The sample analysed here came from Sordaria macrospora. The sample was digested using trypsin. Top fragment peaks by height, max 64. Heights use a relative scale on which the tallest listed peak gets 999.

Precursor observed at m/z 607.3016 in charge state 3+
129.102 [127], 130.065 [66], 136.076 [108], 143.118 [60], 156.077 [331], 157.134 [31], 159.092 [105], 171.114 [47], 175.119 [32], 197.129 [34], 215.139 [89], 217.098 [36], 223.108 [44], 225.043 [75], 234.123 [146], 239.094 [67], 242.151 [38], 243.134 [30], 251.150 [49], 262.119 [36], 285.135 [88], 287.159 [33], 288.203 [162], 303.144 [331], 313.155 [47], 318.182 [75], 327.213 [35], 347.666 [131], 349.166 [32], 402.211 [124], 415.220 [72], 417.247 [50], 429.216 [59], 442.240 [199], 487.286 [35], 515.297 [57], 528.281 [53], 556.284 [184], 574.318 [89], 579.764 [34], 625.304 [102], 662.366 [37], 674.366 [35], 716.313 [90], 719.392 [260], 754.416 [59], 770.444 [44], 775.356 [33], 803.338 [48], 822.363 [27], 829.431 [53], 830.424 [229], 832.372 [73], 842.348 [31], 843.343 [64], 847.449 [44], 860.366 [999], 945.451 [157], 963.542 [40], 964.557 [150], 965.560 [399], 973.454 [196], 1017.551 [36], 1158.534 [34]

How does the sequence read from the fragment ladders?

The precursor ion at m/z 607.3016 carries charge 3+, so its neutral mass is 1818.883 Da.

Series: y; read from: C-terminus; start: water plus a proton (19.018):
y1 156.077: +137.059 = H
y2 303.144: +147.067 = F
y3 402.211: +99.067 = V
y4 515.297: +113.086 = L/I
y5 662.366: +147.069 = F
y6 719.392: +57.026 = G
y7 847.449: +128.057 = Q
y9 1017.551: +170.102 = a gap that fits A + V, or G + L/I (order open)
Taking the last y ion from MH+ leaves 802.34 = residues left unassigned

b series, read from the N-terminus, beginning at a proton (1.007):
b? 327.213: +326.206 = residues left unassigned
b? 442.240: +115.027 = D
b? 556.284: +114.044 = N
b? 716.313: +160.029 = C(+57.02)
b? 803.338: +87.025 = S
b? 860.366: +57.028 = G
b? 973.454: +113.088 = L/I
b? 1158.534: +185.080 = a gap that fits A + N, or G + Q (order open)

So far the sequence reads [gap 326.206]DNC[Carbamidomethyl]SGLQGFLVFH, with masses in place of the unread parts. L is written for L/I.

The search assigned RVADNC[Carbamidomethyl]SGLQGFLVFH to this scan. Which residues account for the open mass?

326.206 = RVA (calculated 326.207)
The whole peptide comes to 1818.884 Da, against 1818.883 measured.

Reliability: very high, 99%
Marked peaks: b8 (860.37), y2 (303.14), y1 (156.08), y6 (719.39), y7-NH3 (830.42), b4 (442.24), b9 (973.45), b5 (556.28), a9 (945.45), y3 (402.21), b6 (716.31), y2-H2O (285.14), internal-GFL (318.18), a8 (832.37), b8-NH3 (843.34), internal-VA-CO (143.12), y4 (515.30), internal-GFLV (417.25), b7 (803.34), internal-VA (171.11), y7 (847.45), internal-LQ (242.15), y5 (662.37), y9 (1017.55), b3 (327.21), b11++ (579.76), b11 (1158.53), a7 (775.36), b8-H2O (842.35)